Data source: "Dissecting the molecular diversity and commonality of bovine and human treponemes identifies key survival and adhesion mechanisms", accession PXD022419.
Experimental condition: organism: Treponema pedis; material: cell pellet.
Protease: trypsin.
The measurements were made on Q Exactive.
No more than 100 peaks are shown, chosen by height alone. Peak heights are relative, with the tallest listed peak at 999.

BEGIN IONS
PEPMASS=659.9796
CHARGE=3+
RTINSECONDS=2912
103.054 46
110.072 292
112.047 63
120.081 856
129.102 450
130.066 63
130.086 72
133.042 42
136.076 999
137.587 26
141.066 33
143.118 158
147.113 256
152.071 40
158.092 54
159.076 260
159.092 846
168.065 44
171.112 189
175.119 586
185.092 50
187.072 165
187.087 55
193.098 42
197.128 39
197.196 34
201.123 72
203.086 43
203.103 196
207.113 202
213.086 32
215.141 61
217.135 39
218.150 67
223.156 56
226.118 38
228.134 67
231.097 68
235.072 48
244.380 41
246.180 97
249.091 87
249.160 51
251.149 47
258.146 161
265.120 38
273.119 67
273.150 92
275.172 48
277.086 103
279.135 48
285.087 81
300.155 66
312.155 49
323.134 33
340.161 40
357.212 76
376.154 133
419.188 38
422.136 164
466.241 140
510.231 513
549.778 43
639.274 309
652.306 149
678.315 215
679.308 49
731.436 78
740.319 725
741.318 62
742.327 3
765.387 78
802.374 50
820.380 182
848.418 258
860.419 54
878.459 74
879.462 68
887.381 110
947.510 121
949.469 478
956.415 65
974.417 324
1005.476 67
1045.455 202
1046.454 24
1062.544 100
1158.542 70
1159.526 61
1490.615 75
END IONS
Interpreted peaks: 175.119: y1 +R | 510.231: y4 +GYD | 639.274: y5 +E | 740.319: y6 +T | 887.381: y7 +F | 974.417: y8 +S | 1045.455: y9 +A | 1158.542: y10 +I | 171.112: b2 +LG | 300.155: b3 +E | 820.380: b7 | 158.092: y1-NH3 | 273.119: y2-NH3 | 956.415: y8-H2O | 652.306: y11-H2O++ | 802.374: b7-H2O | 143.118: a2 | 141.066: internal AS-H2O | 159.076: internal AS | 187.072: internal GE | 203.103: internal TE-CO | 213.086: internal TE-H2O | 231.097: internal TE | 120.081: F immonium | 136.076: Y immonium | 741.318: y6 13C | 742.327: y6 13C2 | 1046.454: y9 13C
Peptide: LGEDNKYIASFTEGYDR
Certainty: very high, 99%
PTMs: none
Precursor error: +2.7 ppm
Matched intensity: 50%
Protein: Putative phosphate acyltransferase (plsC, S6A200)
Residues: 121-137
Residues the ladder does not order: L1-G2, D4-Y7, G14-D16